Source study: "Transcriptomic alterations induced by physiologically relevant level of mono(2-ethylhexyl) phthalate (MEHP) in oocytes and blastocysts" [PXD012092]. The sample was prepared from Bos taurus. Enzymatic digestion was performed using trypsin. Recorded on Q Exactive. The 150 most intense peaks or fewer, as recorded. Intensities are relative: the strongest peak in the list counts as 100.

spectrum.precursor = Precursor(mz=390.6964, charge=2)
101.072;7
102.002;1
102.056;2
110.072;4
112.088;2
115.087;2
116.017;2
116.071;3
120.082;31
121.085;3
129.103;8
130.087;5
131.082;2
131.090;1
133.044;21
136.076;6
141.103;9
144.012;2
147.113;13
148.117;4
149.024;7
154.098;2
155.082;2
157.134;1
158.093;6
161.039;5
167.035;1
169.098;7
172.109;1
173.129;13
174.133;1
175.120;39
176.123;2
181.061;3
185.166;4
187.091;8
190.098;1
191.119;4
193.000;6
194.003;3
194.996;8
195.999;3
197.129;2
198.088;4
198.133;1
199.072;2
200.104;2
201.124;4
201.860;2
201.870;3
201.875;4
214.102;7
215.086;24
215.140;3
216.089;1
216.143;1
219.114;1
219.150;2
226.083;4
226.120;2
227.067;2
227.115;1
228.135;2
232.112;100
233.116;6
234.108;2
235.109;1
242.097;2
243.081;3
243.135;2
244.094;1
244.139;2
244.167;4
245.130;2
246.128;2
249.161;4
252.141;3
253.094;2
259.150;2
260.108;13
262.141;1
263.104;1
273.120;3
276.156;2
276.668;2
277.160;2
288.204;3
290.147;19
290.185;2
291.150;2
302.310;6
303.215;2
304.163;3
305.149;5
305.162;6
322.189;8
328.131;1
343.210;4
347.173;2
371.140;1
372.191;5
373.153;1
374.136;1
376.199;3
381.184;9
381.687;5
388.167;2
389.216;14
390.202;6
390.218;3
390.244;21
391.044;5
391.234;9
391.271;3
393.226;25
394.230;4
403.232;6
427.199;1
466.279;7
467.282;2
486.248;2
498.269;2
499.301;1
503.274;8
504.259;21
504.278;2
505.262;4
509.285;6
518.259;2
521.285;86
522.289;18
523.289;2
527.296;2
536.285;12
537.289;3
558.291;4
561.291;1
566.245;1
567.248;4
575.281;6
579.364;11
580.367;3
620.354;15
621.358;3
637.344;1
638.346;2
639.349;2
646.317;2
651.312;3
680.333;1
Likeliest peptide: MAGQAFR
Reliability: fairly confident, 85%
Mods: none
Formula: C33H53N11O9S
Calculated monoisotopic mass: 779.3748 Da
Precursor mass error: +4.4 ppm
Backbone bonds with an ion: 4 of 6
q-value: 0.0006
Organism: Bos taurus
Measured neutral mass: 779.378 Da
Order not fixed by the main ion series: M1-G3
Fragment matches: 175.120 (y1+ +R) | 322.189 (y2+ +F) | 393.226 (y3+ +A) | 521.285 (y4+ +Q) | 260.108 (b3+ +MAG) | 388.167 (b4+ +Q) | 158.093 (y1-NH3+) | 305.162 (y2-NH3+) | 376.199 (y3-NH3+) | 503.274 (y4-H2O+) | 504.259 (y4-NH3+) | 242.097 (b3-H2O+) | 371.140 (b4-NH3+) | 232.112 (a3+) | 172.109 (internal QA-CO) | 191.119 (internal AF-CO) | 200.104 (internal QA) | 219.114 (internal AF) | 347.173 (internal QAF) | 101.072 (immonium Q) | 112.088 (immonium R-NH3) | 120.082 (immonium F) | 121.085 (immonium F M+1) | 176.123 (y1+ M+1) | 233.116 (a3+ M+1) | 394.230 (y3+ M+1) | 504.278 (y4-H2O+ M+1) | 505.262 (y4-NH3+ M+1) | 522.289 (y4+ M+1) | 523.289 (y4+ M+2)